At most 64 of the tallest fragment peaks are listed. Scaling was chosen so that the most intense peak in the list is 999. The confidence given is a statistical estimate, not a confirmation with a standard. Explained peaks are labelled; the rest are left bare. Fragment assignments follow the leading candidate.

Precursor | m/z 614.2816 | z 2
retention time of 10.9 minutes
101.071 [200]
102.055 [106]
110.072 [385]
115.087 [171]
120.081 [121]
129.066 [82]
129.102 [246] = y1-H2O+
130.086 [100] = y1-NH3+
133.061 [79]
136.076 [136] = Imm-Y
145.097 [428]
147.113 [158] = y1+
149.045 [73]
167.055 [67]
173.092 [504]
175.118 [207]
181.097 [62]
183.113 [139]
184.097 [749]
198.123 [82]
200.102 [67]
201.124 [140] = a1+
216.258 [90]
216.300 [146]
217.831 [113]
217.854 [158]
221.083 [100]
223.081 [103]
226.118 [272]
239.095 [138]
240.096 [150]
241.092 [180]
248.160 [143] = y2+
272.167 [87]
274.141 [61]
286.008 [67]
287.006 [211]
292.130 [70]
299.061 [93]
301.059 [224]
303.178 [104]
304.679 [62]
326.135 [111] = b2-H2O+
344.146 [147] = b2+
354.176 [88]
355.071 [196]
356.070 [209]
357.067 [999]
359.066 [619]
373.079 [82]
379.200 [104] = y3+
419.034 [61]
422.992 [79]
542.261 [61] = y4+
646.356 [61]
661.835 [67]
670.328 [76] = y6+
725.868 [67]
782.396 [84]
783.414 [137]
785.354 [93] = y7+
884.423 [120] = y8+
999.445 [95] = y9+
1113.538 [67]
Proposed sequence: K(+100.02)DVDGAYMTK [0.90]
PTMs: succinylation on K1
Calculated monoisotopic mass: 1226.5489 Da
Precursor error: -0.2 ppm
Share of listed intensity explained: 16%
Backbone bonds with an ion: 8 of 9
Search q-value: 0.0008
From protein: Keratin, type II cytoskeletal 1 (KRT1, P04264)
Location: 289-298

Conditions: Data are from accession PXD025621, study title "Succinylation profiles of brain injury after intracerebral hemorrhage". Sampled organism(s): Mus musculus. Experimental condition: strain: C57BL/6; material: brain tissue; treatment: sham (saline injection); time: 3 days after surgery; extract: succinyllysine-enriched peptides. Digestion enzyme: trypsin. Mass spectrometer: Q Exactive HF. Fragmentation method: HCD.